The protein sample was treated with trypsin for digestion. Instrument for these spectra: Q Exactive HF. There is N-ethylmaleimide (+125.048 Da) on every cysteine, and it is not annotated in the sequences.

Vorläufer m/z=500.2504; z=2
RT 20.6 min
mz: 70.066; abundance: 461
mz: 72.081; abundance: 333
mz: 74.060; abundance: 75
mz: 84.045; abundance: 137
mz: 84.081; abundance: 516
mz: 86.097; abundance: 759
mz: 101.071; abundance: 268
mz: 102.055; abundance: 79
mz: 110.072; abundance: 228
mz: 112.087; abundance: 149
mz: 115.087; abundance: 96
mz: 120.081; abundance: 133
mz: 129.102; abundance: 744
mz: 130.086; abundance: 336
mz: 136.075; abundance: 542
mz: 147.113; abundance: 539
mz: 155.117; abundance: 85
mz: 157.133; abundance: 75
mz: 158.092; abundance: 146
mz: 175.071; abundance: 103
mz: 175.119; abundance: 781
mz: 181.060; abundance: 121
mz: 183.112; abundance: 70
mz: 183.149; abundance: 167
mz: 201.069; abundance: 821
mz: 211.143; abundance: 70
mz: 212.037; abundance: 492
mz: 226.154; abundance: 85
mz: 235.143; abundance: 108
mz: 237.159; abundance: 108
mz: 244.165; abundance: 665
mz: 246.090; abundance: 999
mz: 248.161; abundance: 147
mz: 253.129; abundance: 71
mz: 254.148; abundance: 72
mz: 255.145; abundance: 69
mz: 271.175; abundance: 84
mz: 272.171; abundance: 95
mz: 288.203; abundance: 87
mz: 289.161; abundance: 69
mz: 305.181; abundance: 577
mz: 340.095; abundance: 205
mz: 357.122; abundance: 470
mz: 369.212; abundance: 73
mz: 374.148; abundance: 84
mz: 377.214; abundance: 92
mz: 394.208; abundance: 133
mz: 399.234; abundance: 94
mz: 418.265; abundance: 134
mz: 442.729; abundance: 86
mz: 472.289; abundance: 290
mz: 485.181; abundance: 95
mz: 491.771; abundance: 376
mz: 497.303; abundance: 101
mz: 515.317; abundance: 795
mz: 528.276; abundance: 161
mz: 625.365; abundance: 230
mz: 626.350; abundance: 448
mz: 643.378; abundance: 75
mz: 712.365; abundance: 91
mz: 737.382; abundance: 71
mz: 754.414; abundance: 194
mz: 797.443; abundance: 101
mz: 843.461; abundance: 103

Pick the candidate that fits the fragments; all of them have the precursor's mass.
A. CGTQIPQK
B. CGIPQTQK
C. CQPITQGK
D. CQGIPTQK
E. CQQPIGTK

CQQPIGTK (E). Match counts for b and y ions: 1 for A, 1 for B, 3 for C, 3 for D and 8 for E.

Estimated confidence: very strong, 99%
Matched peaks: 147.11 = y1, 248.16 = y2, 305.18 = y3, 418.27 = y4, 515.32 = y5, 643.38 = y6, 357.12 = b2, 485.18 = b3, 129.10 = y1-H2O, 130.09 = y1-NH3, 497.30 = y5-H2O, 625.37 = y6-H2O, 626.35 = y6-NH3, 754.41 = y7-NH3, 377.21 = y7-H2O(2+), 340.10 = b2-NH3, 201.07 = a1, 183.15 = int. PI-CO, 211.14 = int. PI, 369.21 = int. PIGT, 70.07 = immonium P, 74.06 = immonium T, 84.05 = immonium Q-NH3, 84.08 = immonium K-NH3, 86.10 = immonium L/I, 101.07 = immonium Q
Probable second peptide in the scan: RLEEPSLR (2+, m/z 500.28): 175.12 = y1, 288.20 = y2, 399.23 = b3, 472.29 = y4, 528.28 = b4, 712.37 = b6, 843.46 = y7